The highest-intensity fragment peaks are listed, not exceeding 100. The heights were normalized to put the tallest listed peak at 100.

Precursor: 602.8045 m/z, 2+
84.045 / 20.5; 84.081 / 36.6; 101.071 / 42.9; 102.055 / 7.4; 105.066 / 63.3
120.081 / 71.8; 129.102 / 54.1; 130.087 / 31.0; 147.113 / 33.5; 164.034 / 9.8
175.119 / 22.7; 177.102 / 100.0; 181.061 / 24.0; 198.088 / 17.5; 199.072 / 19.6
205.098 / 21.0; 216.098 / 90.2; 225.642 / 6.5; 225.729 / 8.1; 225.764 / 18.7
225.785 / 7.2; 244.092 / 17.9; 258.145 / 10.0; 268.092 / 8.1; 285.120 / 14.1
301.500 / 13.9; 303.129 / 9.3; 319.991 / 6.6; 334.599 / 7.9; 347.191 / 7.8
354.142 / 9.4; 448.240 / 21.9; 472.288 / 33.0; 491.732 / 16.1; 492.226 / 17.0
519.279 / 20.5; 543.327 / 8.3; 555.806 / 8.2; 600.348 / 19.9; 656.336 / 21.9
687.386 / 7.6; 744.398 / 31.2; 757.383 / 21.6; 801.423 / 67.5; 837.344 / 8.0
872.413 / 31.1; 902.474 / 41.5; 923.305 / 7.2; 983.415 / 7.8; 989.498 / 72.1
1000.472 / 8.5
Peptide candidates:
1) SQSTGGSGAPTVR, probable
Molecular formula: C47H81N17O20 | Error: +8.4 ppm | Residues whose order the peaks leave open: S1-Q2, P10-V12
What each peak is: immonium Q-NH3 at 84.05, immonium Q at 101.07, y1+ at 175.12, b2-H2O+ at 198.09, b2-NH3+ at 199.07, b2+ at 216.10, b3-H2O+ at 285.12, b3+ at 303.13, y4+ at 472.29, y5+ at 543.33, y6+ at 600.35, y7+ at 687.39, y8+ at 744.40, y9+ at 801.42, y10+ at 902.47, y11+ at 989.50

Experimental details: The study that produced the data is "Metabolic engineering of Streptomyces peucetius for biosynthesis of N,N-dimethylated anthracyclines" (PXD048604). The analysed material came from Streptomyces peucetius subsp. caesius. Digestion: trypsin. Run on Q Exactive HF, fragmented with HCD.